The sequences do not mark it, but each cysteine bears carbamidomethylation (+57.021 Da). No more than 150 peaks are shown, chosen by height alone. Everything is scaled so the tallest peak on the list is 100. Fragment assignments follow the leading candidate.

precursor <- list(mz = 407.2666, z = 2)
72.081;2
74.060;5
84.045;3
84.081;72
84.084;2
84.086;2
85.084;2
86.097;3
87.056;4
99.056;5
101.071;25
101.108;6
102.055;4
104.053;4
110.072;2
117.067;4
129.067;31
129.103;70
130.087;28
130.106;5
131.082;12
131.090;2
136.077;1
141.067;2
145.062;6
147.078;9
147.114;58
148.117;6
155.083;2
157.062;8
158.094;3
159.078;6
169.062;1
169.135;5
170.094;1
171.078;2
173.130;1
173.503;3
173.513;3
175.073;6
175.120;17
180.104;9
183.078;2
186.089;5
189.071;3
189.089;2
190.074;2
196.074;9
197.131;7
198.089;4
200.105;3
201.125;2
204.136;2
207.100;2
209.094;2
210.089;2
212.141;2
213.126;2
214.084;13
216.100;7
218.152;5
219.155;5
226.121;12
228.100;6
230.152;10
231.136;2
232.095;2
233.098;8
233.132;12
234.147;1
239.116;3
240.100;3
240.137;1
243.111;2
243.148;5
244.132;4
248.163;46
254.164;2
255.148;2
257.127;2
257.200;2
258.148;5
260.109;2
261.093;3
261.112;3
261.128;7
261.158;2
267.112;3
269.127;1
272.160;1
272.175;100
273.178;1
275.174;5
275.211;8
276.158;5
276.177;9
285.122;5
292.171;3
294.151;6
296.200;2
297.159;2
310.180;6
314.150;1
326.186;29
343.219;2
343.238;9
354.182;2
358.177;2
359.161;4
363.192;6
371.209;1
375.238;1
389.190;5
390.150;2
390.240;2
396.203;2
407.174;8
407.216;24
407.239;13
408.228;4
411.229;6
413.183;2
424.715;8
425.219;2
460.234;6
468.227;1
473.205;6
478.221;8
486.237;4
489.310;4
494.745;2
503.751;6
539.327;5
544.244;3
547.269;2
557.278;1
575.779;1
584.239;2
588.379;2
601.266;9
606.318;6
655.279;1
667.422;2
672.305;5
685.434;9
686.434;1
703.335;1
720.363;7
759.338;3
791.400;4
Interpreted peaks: 147.114 (y1 +K), 275.211 (y2 +K), 390.240 (y3 +D), 489.310 (y4 +V), 588.379 (y5 +V), 685.434 (y6 +P), 343.219 (y6++), 539.327 (b5), 667.422 (b6 +K), 129.103 (y1-H2O), 130.087 (y1-NH3), 257.200 (y2-H2O), 204.136 (b4-NH3++), 261.158 (b5-H2O++), 101.108 (a1), 72.081 (imm. V), 84.081 (imm. K-NH3), 85.084 (imm. K-NH3 M+1), 130.106 (y1-H2O M+1), 131.090 (y1-NH3 M+1), 148.117 (y1 M+1), 686.434 (y6 M+1)
Interpretation: KPVVDKK
ID confidence: 0.90
PTMs: none
Formula: C37H68N10O10
Monoisotopic mass: 812.5120 Da
Precursor mass error: +8.2 ppm
Explained intensity: 27%
Residues whose order the peaks leave open: none
Likely co-fragmented peptide: AGSSAGANKDDTK, 3+, precursor 407.86. Ions: 129.067 (b2), 216.100 (b3), 248.163 (y2), 363.192 (y3), 478.221 (y4), 606.318 (y5), 720.363 (y6), 791.400 (y7)

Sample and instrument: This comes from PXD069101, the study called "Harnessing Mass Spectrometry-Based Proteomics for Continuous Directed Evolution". This sample is of Saccharomyces cerevisiae origin. Sample conditions: method: nano C18 LC, Orbitrap Fusion DDA, label-free. Proteolysis was carried out with trypsin. The fragmentation method was HCD.